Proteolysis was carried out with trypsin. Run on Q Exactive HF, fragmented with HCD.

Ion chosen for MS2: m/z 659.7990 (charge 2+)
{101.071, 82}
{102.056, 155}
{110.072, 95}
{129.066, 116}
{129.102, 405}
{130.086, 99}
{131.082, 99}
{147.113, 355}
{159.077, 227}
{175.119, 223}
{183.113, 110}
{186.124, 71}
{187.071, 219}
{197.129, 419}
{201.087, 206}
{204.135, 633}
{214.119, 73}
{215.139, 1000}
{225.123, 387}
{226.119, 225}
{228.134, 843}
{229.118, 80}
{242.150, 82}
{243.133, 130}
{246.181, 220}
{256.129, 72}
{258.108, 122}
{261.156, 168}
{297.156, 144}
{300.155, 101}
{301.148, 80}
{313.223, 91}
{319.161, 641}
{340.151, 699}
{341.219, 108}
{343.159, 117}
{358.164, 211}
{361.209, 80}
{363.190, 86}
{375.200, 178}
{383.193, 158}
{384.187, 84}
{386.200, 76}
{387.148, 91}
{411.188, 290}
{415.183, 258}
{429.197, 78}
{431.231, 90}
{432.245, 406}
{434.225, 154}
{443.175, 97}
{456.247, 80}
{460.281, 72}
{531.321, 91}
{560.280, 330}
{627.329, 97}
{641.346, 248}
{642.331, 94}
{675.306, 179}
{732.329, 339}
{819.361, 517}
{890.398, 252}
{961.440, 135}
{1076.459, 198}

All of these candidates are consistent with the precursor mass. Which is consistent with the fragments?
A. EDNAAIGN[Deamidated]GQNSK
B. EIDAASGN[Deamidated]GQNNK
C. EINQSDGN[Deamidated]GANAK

B, i.e. EIDAASGN[Deamidated]GQNNK. Matched b and y ion counts: 1 for A, 13 for B and 3 for C.

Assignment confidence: 99%
What each peak is: 101.071 Imm-Q; 102.056 a(1)+; 129.102 y(1)-H2O+; 130.086 y(1)-NH3+; 131.082 internal-AS-CO; 147.113 y(1)+; 159.077 internal-AS; 187.071 internal-DA; 215.139 a(2)+; 225.123 b(2)-H2O+; 229.118 internal-ID; 243.133 b(2)+; 258.108 internal-DAA; 261.156 y(2)+; 300.155 internal-IDA; 340.151 b(3)-H2O+; 358.164 b(3)+; 375.200 y(3)+; 411.188 b(4)-H2O+; 429.197 b(4)+; 560.280 y(5)+; 675.306 y(6)+; 732.329 y(7)+; 819.361 y(8)+; 890.398 y(9)+; 961.440 y(10)+; 1076.459 y(11)+